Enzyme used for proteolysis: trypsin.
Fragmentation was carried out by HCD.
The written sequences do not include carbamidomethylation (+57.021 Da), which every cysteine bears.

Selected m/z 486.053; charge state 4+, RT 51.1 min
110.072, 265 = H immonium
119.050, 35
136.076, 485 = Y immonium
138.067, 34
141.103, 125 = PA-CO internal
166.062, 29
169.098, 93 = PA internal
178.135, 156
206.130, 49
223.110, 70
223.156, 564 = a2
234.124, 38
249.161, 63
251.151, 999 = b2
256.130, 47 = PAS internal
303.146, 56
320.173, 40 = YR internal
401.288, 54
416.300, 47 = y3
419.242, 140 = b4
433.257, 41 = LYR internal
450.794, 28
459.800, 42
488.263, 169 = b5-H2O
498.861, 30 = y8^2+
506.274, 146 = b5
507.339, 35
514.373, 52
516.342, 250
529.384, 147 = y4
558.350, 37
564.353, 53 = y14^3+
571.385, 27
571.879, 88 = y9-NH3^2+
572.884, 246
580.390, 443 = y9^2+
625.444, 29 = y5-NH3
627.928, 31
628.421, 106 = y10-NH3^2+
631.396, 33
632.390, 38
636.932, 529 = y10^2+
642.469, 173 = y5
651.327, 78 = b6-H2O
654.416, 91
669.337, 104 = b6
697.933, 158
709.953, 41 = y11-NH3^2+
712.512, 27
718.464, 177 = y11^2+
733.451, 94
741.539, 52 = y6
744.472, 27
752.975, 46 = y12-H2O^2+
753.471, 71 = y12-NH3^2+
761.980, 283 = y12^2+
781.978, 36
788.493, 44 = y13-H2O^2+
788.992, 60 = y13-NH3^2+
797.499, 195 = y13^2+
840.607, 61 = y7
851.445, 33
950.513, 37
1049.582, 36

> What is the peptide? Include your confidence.
HLPASYLYRVVLLRLK
Reliability: 0.99

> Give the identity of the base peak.
Peak at m/z 251.151, assigned b2: the first 2 residues (HL), charge 1+.

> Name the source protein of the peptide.
Raftlin-2 (RFTN2, Q52LD8), residues 91 to 106.